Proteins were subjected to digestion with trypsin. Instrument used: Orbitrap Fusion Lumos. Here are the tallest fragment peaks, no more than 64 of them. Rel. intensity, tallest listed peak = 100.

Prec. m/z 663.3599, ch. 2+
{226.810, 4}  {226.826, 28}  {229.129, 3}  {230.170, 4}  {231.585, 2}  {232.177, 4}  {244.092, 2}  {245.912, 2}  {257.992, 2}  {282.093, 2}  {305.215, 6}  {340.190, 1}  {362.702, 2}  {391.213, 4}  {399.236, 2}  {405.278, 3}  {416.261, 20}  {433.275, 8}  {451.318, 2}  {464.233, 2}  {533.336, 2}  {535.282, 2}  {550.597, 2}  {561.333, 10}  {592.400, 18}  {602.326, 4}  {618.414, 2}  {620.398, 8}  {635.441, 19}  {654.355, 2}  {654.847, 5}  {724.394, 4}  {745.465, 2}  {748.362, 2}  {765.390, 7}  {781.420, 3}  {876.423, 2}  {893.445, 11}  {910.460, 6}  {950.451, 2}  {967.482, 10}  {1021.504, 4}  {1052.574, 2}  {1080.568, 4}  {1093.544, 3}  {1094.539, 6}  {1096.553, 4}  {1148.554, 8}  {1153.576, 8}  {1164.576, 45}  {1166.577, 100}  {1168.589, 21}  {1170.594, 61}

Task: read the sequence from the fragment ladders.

The precursor is at m/z 663.3599, its charge is 2+, and its neutral mass is 1324.705 Da.

y series, reading in from the C-terminus, initial value water plus a proton (19.018):
y ion 416.261: +397.243 = residues not identified by this step
y ion 602.326: +186.065 = possibly W, or A + D, or E + G
y ion 765.390: +163.064 = Y
y ion 893.445: +128.055 = Q
From the last y ion up to MH+: 432.27 = Q with the terminal +304.21

b ladder, read from the N-terminal end, beginning with a proton (1.007):
b1 433.275: +432.268 = Q with the terminal +304.21
b2 561.333: +128.058 = Q
b3 724.394: +163.061 = Y
b4 781.420: +57.026 = G
b5 910.460: +129.040 = E
b6 967.482: +57.022 = G
b7 1080.568: +113.086 = L/I
From the final b ion to the whole peptide (MH+ minus water): 227.13 = possibly A + R, or L/I + N, or Q + V

These steps get as far as [TMTpro]-QQYGEGL<227.13>, leaving the gaps open. I and L are not distinguished.

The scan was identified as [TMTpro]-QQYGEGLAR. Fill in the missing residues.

Gap 227.13 -> AR (227.138)
Whole peptide: calculated 1324.706 Da, measured 1324.705.

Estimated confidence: 99%
Explained peaks: y2-NH3 at 229.129, GEG internal at 244.092, tag ion at 305.215, y4-NH3 at 399.236, a1 at 405.278, y4 at 416.261, b1 at 433.275, a2 at 533.336, b2 at 561.333, y6 at 602.326, precursor-H2O++ at 654.355, precursor-NH3++ at 654.847, b3 at 724.394, y7-NH3 at 748.362, y7 at 765.390, b4 at 781.420, y8-NH3 at 876.423, y8 at 893.445, b5 at 910.460, b6-NH3 at 950.451, b6 at 967.482, a7 at 1052.574, b7 at 1080.568